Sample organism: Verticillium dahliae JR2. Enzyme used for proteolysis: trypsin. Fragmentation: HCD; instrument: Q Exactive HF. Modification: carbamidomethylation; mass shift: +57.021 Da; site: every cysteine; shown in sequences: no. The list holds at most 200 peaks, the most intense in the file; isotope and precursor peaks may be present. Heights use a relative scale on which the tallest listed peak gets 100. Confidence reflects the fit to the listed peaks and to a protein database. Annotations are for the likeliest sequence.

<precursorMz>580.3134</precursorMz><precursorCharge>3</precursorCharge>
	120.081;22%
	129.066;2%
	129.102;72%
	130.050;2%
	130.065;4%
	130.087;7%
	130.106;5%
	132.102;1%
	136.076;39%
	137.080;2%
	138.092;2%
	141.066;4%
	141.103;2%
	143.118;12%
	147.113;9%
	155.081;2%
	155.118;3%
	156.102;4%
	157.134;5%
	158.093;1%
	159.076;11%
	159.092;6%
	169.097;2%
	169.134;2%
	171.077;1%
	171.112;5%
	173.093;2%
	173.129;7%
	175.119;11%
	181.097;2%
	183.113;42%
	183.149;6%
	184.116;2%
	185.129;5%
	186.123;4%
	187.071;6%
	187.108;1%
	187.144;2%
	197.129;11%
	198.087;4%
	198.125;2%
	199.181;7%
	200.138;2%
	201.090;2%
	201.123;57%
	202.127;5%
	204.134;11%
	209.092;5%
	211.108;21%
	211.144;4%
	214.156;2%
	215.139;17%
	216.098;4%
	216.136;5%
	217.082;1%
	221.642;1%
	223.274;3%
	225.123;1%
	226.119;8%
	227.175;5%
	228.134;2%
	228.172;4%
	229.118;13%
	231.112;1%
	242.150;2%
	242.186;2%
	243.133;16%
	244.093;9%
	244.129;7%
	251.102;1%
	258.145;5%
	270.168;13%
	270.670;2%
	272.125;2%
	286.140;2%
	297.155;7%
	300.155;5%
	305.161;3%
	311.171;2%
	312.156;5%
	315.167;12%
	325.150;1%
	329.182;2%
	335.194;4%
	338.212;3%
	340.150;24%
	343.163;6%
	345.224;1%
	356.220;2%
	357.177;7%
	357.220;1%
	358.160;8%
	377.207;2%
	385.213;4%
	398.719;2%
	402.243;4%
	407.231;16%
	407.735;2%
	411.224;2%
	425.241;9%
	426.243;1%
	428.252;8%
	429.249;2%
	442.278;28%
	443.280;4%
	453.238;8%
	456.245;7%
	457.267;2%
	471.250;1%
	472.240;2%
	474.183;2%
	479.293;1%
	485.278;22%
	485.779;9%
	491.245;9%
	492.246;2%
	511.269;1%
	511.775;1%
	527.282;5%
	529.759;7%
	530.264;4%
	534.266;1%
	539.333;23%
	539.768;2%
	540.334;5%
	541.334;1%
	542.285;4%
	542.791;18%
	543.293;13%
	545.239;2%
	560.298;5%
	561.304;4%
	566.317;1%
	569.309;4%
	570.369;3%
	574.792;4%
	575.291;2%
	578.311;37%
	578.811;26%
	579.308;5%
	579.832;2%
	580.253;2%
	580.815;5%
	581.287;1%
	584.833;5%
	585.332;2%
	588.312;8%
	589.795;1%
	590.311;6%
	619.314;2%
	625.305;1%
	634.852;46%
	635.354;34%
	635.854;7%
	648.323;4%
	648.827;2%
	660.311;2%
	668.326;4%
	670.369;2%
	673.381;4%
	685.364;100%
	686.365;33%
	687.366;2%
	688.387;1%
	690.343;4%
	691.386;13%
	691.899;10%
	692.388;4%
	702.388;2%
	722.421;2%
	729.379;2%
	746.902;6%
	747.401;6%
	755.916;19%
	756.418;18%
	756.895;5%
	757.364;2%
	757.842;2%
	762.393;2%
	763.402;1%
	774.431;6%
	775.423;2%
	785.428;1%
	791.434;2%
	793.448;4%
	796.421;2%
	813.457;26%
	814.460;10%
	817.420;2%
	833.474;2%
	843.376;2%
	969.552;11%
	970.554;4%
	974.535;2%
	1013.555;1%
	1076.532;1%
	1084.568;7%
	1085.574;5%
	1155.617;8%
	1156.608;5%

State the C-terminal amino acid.
R, that is, arginine.

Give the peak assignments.
PG internal = 155.081 | LA-CO internal = 157.134 | y1-NH3 = 158.093 | AD-CO internal = 159.076 | y1 = 175.119 | LA internal = 185.129 | AD internal = 187.071 | IL-CO internal = 199.181 | NI-CO internal = 200.138 | a2 = 201.123 | a2 isotope = 202.127 | b2-H2O = 211.108 | EI-CO internal = 215.139 | EN-CO internal = 216.098 | EI-H2O internal = 225.123 | IL internal = 227.175 | NI internal = 228.134 | VK internal = 228.172 | b2 = 229.118 | EI internal = 243.133 | EN internal = 244.093 | DGV internal = 272.125 | LAD internal = 300.155 | b3-H2O = 340.150 | ADGV internal = 343.163 | EIL internal = 356.220 | ENI internal = 357.177 | b3 = 358.160 | y7-NH3²⁺ = 398.719 | y3 = 402.243 | y7²⁺ = 407.231 | y7²⁺ isotope = 407.735 | b4-H2O = 453.238 | b4 = 471.250 | y9²⁺ = 485.278 | y9²⁺ isotope = 485.779 | y10²⁺ = 542.791 | y10²⁺ isotope = 543.293 | b5-H2O = 566.317 | y11-H2O²⁺ = 569.309 | y11²⁺ = 578.311 | y11²⁺ isotope = 578.811 | y11²⁺ 2nd isotope = 579.308 | y5 = 588.312 | y12²⁺ = 634.852 | y12²⁺ isotope = 635.354 | y12²⁺ 2nd isotope = 635.854 | y6 = 685.364 | y6 isotope = 686.365 | y6 2nd isotope = 687.366 | y13²⁺ = 691.386 | y14-H2O²⁺ = 746.902 | y14-H2O²⁺ isotope = 747.401 | y14²⁺ = 755.916 | y14²⁺ isotope = 756.418 | y7-NH3 = 796.421 | y7 = 813.457 | y7 isotope = 814.460 | y9 = 969.552 | y9 isotope = 970.554 | y10 = 1084.568 | y10 isotope = 1085.574 | y11 = 1155.617

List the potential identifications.
1) EVEILADGVKPGENIR (prob. 0.99)

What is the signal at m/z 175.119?
The signal at m/z 175.119 corresponds to y1, namely the last residue (R), charge 1+.